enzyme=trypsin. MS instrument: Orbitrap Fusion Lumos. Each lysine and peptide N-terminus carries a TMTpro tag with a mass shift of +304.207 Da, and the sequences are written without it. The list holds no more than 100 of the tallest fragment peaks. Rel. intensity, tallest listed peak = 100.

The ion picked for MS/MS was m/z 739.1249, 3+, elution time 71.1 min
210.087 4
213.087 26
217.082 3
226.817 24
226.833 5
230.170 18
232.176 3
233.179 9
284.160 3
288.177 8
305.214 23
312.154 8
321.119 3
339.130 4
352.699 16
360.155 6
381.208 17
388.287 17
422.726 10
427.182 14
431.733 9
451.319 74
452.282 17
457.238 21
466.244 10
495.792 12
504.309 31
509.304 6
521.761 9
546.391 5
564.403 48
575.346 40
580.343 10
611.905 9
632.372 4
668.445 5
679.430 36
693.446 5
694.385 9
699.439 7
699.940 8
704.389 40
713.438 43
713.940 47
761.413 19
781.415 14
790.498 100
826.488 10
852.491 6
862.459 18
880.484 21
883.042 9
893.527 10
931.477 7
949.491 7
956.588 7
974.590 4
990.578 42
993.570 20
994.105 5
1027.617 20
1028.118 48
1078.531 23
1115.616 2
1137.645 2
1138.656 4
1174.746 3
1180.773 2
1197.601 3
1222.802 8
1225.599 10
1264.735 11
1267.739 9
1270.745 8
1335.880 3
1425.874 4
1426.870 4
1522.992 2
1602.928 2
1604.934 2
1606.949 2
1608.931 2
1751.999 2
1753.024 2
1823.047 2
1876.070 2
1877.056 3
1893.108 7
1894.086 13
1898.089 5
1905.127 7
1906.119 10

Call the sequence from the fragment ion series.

The neutral mass calculated from the precursor m/z 739.1249 and charge 3+ is 2214.353 Da.

The y series is read from the C-terminus and starts from water plus a proton (19.018):
y1 451.319: +432.301 = K(+304.21)
y2 564.403: +113.084 = L/I
y3 693.446: +129.043 = E
y4 790.498: +97.052 = P
y5 1222.802: +432.304 = K(+304.21)
y6 1335.880: +113.078 = L/I
From the final y ion to the full peptide (MH+): 879.48 = an open gap

Start at 1.007 (a proton) and follow the b series from the N-terminus:
b1 452.282: +451.275 = F with the terminal +304.21
b2 509.304: +57.022 = G
b3 580.343: +71.039 = A
b4 694.385: +114.042 = N
b5 781.415: +87.030 = S
b6 880.484: +99.069 = V
b7 993.570: +113.086 = L/I
b8 1425.874: +432.304 = K(+304.21)

Sequence matched: FGANSVLKPEIK (theoretical mass 2214.356 Da). Note that the steps do not separate L from I.

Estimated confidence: high
Assigned peaks:
  305.214 whole tag
  451.319 y_1
  452.282 b_1
  509.304 b_2
  546.391 y_2-H2O
  564.403 y_2
  580.343 b_3
  611.905 y_5²⁺
  668.445 y_6²⁺
  693.446 y_3
  694.385 b_4
  713.438 b_8²⁺
  713.940 b_8²⁺ iso1
  781.415 b_5
  790.498 y_4
  826.488 b_10²⁺
  852.491 a_6
  880.484 b_6
  993.570 b_7
  1222.802 y_5
  1335.880 y_6
  1425.874 b_8
  1426.870 b_8 iso1
Likely also present: GAAAEGTSEFPDVDLK (3+, m/z 739.06): b_3 504.309, b_4 575.346, y_3 679.430, b_5 704.389, b_6 761.413, b_7 862.459, y_5 893.527, b_8 949.491, y_6 990.578, b_9 1078.531, y_7 1137.645, b_10 1225.599